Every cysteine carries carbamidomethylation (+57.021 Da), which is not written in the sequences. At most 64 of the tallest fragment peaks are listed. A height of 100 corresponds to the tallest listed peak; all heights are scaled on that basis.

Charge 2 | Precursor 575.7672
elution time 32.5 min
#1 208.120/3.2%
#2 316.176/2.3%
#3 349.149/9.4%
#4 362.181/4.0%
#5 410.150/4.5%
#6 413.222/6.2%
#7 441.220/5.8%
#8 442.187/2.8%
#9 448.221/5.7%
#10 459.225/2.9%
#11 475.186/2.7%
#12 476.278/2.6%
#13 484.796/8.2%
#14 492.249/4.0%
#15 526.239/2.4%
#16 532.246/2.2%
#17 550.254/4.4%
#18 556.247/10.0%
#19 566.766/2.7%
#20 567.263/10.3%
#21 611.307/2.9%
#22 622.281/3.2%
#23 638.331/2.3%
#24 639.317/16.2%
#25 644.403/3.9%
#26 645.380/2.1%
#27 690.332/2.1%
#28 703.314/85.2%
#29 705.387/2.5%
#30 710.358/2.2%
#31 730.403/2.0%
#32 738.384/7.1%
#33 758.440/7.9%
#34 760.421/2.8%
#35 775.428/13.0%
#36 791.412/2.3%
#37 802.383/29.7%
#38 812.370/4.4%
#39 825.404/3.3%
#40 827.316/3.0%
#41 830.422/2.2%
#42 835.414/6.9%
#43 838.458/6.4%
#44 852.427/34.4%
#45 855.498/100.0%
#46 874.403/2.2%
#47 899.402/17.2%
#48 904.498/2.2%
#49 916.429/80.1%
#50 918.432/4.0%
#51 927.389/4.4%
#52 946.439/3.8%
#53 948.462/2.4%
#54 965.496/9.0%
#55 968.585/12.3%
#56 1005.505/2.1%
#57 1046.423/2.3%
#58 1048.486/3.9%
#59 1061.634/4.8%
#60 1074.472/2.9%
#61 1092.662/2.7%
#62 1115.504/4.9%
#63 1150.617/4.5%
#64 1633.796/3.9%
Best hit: SFNVFDFM(+15.99)K [high]
Calculated mass: 1149.5165 Da
Intensity explained: 52%
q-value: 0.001
Observed mass: 1149.520 Da
Order taken from the database: F7-K9
Ions assigned: y_3 = 441.220, y_4 = 556.247, y_5 = 703.314, y_6 = 802.383, y_7 = 916.429, y_8(2+) = 532.246, b_3 = 349.149, b_4 = 448.221, y_4-CH4SO = 492.249, y_5-CH4SO = 639.317, y_6-CH4SO = 738.384, y_7-CH4SO = 852.427, y_7-NH3 = 899.402, precursor-H2O(2+) = 566.766, precursor-NH3(2+) = 567.263

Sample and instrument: The sample was taken from Phytophthora nicotianae. The sample: material: zoospore flagella membrane fraction; time: zoospore stage; medium: V8 liquid medium, then 2% water agar for 7 days, zoospores released in water; extract: membrane-enriched (Mem-PER), SDS-PAGE gel band in-gel tryptic digest. Digestion: trypsin. MS/MS acquired on timsTOF Pro.